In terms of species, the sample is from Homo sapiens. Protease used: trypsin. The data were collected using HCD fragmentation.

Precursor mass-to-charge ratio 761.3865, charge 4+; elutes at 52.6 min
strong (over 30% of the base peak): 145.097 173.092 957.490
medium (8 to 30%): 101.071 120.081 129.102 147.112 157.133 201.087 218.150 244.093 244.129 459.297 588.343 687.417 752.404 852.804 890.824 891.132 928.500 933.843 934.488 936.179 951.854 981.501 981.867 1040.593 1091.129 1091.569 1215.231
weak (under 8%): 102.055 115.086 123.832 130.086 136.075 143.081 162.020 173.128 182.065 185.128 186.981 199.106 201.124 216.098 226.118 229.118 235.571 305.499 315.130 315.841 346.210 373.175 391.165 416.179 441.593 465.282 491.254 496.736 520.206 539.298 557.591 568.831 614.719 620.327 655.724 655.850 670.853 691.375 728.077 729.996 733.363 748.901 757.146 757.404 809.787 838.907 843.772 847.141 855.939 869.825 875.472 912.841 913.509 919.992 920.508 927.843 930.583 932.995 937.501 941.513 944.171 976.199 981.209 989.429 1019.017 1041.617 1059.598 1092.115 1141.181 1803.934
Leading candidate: TAAENEFVTLKKDVDSAYMNKVELQAK, 0.90
Calculated mass: 3041.5380 Da; Mass error: -6.9 ppm; Organism: Homo sapiens; Neutral mass: 3041.517 Da
Identified fragments: Imm-Q = 101.07; Imm-E = 102.06; internal-AA-CO = 115.09; Imm-F = 120.08; y1-H2O = 129.10; y1-NH3 = 130.09; Imm-Y = 136.08; internal-AA = 143.08; a2 = 145.10; y1 = 147.11; b2 = 173.09; internal-AE = 201.09; y2-NH3 = 201.12; internal-EN-CO = 216.10; y2 = 218.15; b3-H2O = 226.12; internal-VE = 229.12; internal-EN = 244.09; b3 = 244.13; internal-AEN = 315.13; y3 = 346.21; b4 = 373.18; internal-NEF = 391.17; y4 = 459.30; y8++ = 465.28; internal-ENEF = 520.21; y5 = 588.34; y6 = 687.42; y12++ = 691.38; prec-NH3++++ = 757.15; y21+++ = 809.79; y22+++ = 852.80; y15++ = 855.94; y16++ = 919.99; y25+++ = 957.49